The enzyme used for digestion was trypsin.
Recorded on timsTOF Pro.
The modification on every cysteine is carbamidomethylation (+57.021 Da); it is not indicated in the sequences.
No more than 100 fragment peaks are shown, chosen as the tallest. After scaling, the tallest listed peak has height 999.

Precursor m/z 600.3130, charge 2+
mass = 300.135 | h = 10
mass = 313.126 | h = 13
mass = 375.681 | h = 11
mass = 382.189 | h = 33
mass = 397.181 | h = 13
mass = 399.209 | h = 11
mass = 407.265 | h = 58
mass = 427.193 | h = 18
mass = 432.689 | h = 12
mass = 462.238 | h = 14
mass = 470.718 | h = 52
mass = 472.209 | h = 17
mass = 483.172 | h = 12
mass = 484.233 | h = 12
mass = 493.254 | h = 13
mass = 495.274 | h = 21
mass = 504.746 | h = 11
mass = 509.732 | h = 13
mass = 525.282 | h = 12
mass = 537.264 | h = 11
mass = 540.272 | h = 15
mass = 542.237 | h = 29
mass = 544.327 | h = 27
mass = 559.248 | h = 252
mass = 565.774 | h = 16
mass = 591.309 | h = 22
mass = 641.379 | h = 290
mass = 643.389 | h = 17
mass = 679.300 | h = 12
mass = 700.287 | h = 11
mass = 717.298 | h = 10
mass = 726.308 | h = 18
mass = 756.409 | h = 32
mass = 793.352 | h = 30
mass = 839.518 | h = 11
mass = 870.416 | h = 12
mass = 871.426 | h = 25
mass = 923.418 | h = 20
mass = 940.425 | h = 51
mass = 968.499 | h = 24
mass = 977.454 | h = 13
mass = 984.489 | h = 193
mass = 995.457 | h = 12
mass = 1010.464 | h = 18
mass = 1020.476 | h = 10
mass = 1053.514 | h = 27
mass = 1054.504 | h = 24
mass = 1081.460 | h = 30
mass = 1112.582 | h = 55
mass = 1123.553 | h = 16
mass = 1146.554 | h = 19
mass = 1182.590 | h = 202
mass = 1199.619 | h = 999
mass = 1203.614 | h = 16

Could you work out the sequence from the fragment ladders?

Neutral mass 1198.611 Da (precursor m/z 600.3130, 2+).

Take water plus a proton (19.018) as the start and read the y series from the C-terminus:
y? 407.265: +388.247 = unidentified residues
y? 544.327: +137.062 = H
y? 641.379: +97.052 = P
y? 756.409: +115.030 = D
y? 984.489: +228.080 = a gap, perhaps M + P, or N + N
y? 1112.582: +128.093 = K
What remains between the final y ion and the whole peptide (MH+)? 87.04 = S

b series, reading in from the N-terminus, initial value a proton (1.007):
b? 559.248: +558.241 = unidentified residues
b? 793.352: +234.104 = a gap, perhaps A + Y, or F + S, or H + P
b? 940.425: +147.073 = F
b? 1053.514: +113.089 = L/I
Spacing between the final b ion and MH+ minus water: 128.09 = K

Result: SK<228.080>DPHFLK, incomplete where a mass is shown. Mass does not tell L from I, so L stands for either.

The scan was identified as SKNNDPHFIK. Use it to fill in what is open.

228.080: NN, 228.086 by calculation
Calculated mass 1198.609 Da; observed 1198.611 Da.

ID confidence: very high
Peak identities:
ion	m/z
internal PHF	382.189
b7 2+	397.181
y3	407.265
b4-NH3	427.193
b8 2+	470.718
y8-NH3 2+	484.233
internal PHFI	495.274
y4	544.327
b5	559.248
p-H2O 2+	591.309
y5	641.379
y6	756.409
b7	793.352
b8	940.425
y8	984.489
b9	1053.514
y9	1112.582
p	1199.619